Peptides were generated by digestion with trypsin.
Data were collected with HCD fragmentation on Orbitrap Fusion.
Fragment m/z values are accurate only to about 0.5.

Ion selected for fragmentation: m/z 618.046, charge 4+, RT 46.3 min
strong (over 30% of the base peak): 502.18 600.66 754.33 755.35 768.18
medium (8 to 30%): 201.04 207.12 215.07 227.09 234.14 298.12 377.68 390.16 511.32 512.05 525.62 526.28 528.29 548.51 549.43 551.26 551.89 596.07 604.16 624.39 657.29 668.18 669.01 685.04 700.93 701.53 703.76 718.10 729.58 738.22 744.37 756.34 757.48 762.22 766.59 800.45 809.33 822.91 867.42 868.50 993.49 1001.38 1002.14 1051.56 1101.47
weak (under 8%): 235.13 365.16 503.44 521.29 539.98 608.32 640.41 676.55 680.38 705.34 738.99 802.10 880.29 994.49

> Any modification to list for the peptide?
No, none.

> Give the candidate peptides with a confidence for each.
APAEVDEDGKEINPHIPEYMSK (0.99)

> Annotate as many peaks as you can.
234.14 y2, 365.16 y3, 377.68 y6++, 528.29 y4, 548.51 y14+++, 551.26 y9++, 608.32 y10++, 657.29 y5, 668.18 y17+++, 685.04 b13++, 729.58 y12++, 754.33 y6, 755.35 y6 M+1, 768.18 y20+++, 802.10 b15++, 809.33 b8-H2O, 867.42 y7, 1001.38 y17++, 1101.47 y9

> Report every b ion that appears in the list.
b13 and b15.

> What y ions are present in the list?
y2, y3, y4, y5, y6, y7, y9, y10, y12, y14, y17 and y20.

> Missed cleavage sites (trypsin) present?
1 altogether: after K10.